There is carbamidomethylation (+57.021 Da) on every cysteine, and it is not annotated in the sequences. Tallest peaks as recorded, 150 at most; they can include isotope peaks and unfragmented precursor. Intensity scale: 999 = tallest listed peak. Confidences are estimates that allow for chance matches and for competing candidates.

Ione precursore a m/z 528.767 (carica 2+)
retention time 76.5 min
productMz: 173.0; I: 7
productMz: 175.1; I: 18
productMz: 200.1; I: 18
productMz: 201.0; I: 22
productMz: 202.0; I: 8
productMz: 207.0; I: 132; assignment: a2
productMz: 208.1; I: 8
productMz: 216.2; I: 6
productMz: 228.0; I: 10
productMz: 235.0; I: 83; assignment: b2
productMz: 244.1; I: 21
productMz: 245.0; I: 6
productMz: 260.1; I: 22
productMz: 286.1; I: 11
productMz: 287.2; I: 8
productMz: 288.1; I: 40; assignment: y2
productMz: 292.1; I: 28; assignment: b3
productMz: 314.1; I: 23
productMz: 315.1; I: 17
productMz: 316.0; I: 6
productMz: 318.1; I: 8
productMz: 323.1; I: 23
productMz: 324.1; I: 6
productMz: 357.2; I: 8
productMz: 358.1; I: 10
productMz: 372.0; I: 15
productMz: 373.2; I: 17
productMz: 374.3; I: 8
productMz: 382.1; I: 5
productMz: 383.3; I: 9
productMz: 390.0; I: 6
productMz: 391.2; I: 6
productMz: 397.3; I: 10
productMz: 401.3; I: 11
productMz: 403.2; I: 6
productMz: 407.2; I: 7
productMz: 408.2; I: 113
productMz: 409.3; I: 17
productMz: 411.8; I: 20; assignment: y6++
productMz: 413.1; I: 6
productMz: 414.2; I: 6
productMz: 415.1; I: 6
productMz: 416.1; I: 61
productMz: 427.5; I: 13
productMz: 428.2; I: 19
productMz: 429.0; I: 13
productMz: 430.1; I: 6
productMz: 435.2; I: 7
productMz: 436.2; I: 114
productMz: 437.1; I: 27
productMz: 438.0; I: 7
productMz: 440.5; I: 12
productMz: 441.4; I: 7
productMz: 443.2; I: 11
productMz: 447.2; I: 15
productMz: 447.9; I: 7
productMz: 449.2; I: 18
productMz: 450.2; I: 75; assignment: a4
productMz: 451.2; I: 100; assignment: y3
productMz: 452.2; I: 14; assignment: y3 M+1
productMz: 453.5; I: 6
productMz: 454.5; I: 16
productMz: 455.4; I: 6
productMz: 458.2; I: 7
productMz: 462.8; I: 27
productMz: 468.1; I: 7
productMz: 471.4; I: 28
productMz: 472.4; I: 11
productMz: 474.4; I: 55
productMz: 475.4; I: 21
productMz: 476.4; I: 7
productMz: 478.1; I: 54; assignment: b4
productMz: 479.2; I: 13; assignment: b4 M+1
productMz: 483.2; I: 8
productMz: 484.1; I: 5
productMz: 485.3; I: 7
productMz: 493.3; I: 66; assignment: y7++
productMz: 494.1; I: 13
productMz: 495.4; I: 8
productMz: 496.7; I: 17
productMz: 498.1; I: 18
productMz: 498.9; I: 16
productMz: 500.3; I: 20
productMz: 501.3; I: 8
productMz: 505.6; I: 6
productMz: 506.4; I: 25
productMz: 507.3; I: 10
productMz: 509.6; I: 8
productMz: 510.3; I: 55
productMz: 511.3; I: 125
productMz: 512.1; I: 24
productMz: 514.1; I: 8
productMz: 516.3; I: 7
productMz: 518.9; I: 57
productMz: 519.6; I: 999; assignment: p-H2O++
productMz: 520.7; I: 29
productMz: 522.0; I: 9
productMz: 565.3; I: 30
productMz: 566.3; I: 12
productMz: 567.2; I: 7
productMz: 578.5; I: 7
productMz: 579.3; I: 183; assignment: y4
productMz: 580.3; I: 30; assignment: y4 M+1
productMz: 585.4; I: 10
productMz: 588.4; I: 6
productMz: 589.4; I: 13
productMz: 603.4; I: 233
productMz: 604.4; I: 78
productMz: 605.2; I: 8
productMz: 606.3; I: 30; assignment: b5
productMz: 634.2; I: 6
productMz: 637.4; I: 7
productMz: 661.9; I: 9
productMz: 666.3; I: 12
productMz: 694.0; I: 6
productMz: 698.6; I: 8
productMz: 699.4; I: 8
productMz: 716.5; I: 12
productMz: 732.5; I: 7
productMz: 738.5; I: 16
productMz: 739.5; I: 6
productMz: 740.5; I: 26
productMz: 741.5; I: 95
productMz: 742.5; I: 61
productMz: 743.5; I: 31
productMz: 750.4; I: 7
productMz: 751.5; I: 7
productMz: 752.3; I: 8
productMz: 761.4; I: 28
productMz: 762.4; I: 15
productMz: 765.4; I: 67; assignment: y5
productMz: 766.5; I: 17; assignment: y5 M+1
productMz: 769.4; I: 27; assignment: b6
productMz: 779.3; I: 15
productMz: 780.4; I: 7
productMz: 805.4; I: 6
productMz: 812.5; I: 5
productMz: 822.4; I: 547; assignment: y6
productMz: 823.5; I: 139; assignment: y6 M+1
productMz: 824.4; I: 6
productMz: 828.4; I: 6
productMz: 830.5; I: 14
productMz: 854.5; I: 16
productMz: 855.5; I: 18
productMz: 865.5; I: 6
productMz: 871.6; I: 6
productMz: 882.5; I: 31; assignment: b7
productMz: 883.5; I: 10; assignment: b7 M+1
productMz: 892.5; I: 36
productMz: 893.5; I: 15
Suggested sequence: AYGWQYLR
Est. probability: 99%
Competing matches: none found
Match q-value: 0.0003; Neutral mass: 1055.519 Da

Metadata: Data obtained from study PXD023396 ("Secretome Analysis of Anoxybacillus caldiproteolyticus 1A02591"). Organism(s): Thermaerobacillus caldiproteolyticus. Sample conditions: strain: 1A02591; material: culture supernatant (secretome); medium: casein medium (0.3% casein, 0.2% yeast extract, artificial seawater, pH 7.5); time: 12 h growth at 55°C; extract: TCA/acetone precipitated proteins, trypsin digest; genome: JAEILW000000000. Proteins were digested with trypsin. How were the spectra acquired? On LTQ Orbitrap Elite, using CID. Fragment masses are of low resolution, good to about 0.5 m/z.